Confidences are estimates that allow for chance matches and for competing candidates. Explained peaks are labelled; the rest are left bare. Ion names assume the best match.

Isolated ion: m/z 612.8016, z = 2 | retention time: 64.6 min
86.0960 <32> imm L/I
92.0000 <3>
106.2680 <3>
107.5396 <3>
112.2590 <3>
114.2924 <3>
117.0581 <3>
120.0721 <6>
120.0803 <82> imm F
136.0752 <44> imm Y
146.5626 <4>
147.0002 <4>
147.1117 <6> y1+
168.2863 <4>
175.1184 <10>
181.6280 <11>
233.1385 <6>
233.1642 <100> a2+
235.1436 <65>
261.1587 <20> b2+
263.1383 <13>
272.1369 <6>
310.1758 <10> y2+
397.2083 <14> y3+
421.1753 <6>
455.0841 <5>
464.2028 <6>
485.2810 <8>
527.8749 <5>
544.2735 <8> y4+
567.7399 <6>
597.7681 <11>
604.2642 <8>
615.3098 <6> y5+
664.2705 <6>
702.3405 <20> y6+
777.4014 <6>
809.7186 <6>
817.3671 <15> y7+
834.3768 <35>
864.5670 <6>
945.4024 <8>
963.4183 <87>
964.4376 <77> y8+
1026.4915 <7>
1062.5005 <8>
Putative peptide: FIFDSAFSYK 0.99
Error: +1.9 ppm
Bond coverage: 8 of 9
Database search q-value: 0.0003
Order not fixed by the main ion series: F1-I2

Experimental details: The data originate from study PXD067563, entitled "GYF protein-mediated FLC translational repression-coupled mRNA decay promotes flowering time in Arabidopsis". The analysed material came from Arabidopsis thaliana. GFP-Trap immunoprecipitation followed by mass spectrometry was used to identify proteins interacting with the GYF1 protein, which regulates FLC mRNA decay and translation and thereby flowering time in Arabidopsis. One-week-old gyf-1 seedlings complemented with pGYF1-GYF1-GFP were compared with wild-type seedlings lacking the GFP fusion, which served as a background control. Recorded for this sample: material: seedlings; time: 1 week old; genotype: gyf-1 complemented with pGYF1-GYF1-GFP; treatment: GFP-Trap pull-down; extract: GFP-Trap immunoprecipitate, on-bead digest. Digestion of the proteins employed trypsin. Mass spectrometer Orbitrap Eclipse, fragmentation HCD.